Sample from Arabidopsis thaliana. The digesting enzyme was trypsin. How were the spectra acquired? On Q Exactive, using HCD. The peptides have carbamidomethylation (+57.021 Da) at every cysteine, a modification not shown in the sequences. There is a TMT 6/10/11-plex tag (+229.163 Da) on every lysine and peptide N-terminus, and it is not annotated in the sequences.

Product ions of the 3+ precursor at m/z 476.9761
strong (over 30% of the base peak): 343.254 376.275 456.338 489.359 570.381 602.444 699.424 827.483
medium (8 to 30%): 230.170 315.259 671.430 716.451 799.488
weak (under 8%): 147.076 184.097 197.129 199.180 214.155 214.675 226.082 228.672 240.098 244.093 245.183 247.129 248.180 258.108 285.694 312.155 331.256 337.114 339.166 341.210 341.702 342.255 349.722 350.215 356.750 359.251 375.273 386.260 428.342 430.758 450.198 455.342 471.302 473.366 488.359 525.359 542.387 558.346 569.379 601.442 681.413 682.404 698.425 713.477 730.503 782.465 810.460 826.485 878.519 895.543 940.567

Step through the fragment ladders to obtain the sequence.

The precursor has m/z 476.9761 and charge 3+, which gives a neutral mass of 1427.906 Da.

y ladder from the C-terminus, baseline water + proton = 19.018:
y1 376.275: +357.257 = K(+229.16)
y2 489.359: +113.084 = L/I
y3 602.444: +113.085 = L/I
y4 730.503: +128.059 = Q
What remains between the final y ion and the whole peptide (MH+)? 698.41 = a gap of unknown composition

b ions: N-terminus first, starting mass one proton (1.007):
b1 343.254: +342.247 = L/I with the terminal +229.16
b2 456.338: +113.084 = L/I
b3 570.381: +114.043 = N
b4 699.424: +129.043 = E
b5 827.483: +128.059 = Q
b6 940.567: +113.084 = L/I
Last b ion to whole peptide (MH+, less water): 470.34 = perhaps K(+229.16) + L/I (order unknown)

IINEQLIK, calculated mass 1427.912 Da, is the peptide that was matched. The steps do not tell L from I, so the letters chosen there are not shown by the ladders.

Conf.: 99%
Assignments:
226.082,NE-18 internal
230.170,intact tag
240.098,EQ-18 internal
244.093,NE internal
245.183,y2(2+)
258.108,EQ internal
315.259,a1
343.254,b1
359.251,y1-17
376.275,y1
428.342,a2
456.338,b2
471.302,parent-17(3+)
489.359,y2
542.387,a3
570.381,b3
602.444,y3
671.430,a4
681.413,b4-18
682.404,b4-17
699.424,b4
713.477,y4-17
730.503,y4
799.488,a5
810.460,b5-17
827.483,b5
940.567,b6